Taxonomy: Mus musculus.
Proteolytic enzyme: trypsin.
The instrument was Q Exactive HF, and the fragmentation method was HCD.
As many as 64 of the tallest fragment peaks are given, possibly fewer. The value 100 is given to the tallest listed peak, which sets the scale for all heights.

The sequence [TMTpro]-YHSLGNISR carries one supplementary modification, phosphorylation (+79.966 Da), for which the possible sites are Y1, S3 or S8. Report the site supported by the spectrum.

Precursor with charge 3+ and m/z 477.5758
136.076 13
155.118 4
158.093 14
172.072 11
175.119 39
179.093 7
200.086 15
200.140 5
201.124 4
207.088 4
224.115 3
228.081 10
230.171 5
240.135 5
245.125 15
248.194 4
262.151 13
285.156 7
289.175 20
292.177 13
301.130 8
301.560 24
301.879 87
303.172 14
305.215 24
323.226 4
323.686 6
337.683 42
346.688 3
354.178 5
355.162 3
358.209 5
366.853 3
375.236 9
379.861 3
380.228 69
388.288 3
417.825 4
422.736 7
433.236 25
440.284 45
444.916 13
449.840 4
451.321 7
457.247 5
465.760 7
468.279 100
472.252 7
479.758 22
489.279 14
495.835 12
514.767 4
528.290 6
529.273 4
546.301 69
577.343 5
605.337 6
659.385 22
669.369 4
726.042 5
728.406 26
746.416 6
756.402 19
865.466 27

With the modification on S3 there is a fit to b2++ at 303.172, b1 at 468.279 and b2 at 605.337; with it on Y1 there is not. The ion evidence from y4 at 489.279, y5 at 546.301 and y6 at 659.385 matches a modified S3 and not a modification on S8. The modification is assigned to S3: [TMTpro]-YHS[Phospho]LGNISR.

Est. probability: 99%
Peaks accounted for:
468.279: b1
546.301: y5
440.284: a1
337.683: b3-H3PO4++
175.119: y1
865.466: y8-H3PO4
728.406: y7-H3PO4
433.236: y8-H3PO4++
305.215: cleaved tag
659.385: y6
479.758: b6-H3PO4++
245.125: y2-NH3
158.093: y1-NH3
303.172: b2++
489.279: y4
136.076: Y immonium
444.916: parent-H3PO4+++
262.151: y2
172.072: internal GN
375.236: y3
472.252: y4-NH3
285.156: internal LGN
422.736: b5-H3PO4++
605.337: b2
528.290: y5-H2O
358.209: y3-NH3
577.343: a2
201.124: internal IS
529.273: y5-NH3